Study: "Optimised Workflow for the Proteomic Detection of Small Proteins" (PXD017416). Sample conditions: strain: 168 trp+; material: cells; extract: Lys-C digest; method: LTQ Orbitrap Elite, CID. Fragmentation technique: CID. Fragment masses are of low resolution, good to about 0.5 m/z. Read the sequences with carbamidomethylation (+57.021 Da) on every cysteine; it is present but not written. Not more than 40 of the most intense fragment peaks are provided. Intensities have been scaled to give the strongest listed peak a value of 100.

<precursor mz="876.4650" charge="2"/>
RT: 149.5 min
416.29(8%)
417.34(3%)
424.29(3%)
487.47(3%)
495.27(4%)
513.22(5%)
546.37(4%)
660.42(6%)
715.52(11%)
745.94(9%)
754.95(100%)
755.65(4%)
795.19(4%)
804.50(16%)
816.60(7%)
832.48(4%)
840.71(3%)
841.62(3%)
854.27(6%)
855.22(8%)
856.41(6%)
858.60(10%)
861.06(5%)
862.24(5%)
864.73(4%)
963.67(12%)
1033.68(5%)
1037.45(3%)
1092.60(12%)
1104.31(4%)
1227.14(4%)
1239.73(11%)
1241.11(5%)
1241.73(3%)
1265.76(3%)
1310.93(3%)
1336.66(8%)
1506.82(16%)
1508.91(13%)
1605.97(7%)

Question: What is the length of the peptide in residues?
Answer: Number of residues: 16.

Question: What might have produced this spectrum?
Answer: [Carbamyl]-TVPTAFEFTDIAGIVK (prob. 85%); else anything else (prob. 15%)

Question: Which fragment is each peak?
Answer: 416.29 y4 | 487.47 y5 +A | 715.52 y7 +DI | 816.60 y8 +T | 963.67 y9 +F | 1092.60 y10 +E | 1239.73 y11 +F | 1508.91 y14 +PTA | 754.95 y14^2 | 804.50 y15^2 +V | 513.22 b5 | 660.42 b6 +F | 1037.45 b9 +EFT | 1265.76 b11 +DI | 1336.66 b12 +A | 1506.82 b14 +GI | 1605.97 b15 +V | 745.94 y14-18^2 | 424.29 b4-18 | 495.27 b5-18 | 417.34 y4 iso1

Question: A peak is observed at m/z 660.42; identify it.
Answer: It is b6 at m/z 660.42: the first 6 residues (TVPTAF), charge 1+.

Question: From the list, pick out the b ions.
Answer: b5, b6, b9, b11, b12, b14 and b15.

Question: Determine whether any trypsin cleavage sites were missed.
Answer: Count: 0.